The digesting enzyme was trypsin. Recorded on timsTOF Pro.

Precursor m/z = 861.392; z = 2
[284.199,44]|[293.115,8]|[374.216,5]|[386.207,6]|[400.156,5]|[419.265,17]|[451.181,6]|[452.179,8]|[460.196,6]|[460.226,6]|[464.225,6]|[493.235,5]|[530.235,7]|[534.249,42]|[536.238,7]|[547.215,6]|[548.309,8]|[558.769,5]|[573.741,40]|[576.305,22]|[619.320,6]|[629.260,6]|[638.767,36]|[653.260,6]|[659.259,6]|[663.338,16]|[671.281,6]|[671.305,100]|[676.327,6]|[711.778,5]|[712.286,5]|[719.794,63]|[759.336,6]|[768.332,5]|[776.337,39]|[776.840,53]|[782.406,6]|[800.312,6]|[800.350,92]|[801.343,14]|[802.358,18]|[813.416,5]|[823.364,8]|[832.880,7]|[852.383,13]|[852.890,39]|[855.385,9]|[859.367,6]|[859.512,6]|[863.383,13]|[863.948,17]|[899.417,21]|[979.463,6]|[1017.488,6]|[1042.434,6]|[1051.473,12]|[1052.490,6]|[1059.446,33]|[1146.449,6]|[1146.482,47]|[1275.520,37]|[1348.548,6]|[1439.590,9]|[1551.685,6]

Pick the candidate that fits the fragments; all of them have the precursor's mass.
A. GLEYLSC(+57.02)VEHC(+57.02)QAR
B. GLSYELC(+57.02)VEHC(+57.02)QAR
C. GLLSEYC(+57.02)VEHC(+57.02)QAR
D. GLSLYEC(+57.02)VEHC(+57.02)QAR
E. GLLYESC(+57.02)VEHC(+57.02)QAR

Candidate E.

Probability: 0.99
Peak assignments:
ion	m/z
b3	284.199
internal YE	293.115
y3	374.216
y8^2	530.235
y4	534.249
a5	548.309
y9^2	573.741
b5	576.305
y10-H2O^2	629.260
b6	663.338
y5	671.305
y11^2	719.794
y12^2	776.337
y12^2 M+1	776.840
y6	800.350
b7	823.364
y13^2	832.880
prec-H2O^2	852.383
prec-NH3^2	852.890
y7	899.417
y8-NH3	1042.434
b9	1051.473
y8	1059.446
y9	1146.482
y10	1275.520
b11	1348.548
y12	1551.685